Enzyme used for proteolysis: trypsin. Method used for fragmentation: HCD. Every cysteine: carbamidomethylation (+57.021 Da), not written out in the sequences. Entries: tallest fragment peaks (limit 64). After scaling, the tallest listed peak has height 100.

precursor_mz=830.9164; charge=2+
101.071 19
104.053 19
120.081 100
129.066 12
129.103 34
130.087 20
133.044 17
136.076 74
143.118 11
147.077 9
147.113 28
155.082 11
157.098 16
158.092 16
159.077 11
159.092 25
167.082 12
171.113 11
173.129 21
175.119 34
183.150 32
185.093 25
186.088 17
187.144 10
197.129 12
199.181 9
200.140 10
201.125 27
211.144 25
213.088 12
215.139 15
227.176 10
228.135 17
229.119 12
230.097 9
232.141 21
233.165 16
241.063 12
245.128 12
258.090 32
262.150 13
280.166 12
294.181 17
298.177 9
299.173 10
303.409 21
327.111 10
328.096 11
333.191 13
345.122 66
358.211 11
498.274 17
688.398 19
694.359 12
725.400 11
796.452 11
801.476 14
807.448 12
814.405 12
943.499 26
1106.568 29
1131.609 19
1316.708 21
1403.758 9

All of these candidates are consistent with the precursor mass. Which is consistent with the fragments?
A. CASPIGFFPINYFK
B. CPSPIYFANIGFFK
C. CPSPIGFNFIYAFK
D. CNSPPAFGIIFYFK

Answer: B
Per candidate, the matched b and y ions number 2 for A, 10 for B, 7 for C and 2 for D.

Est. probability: 99%
Assigned peaks: imm F 120.081 | imm Y 136.076 | b3 345.122 | y1-H2O 129.103 | b2 258.090 | y9 1106.568 | y1 147.113 | y8 943.499 | y11 1316.708 | y1-NH3 130.087 | y2 294.181 | a1 133.044 | y4 498.274 | int(SPI-H2O) 280.166 | y6 725.400 | int(ANI) 299.173 | b3-H2O 327.111 | y12 1403.758 | a2 230.097 | int(SPI) 298.177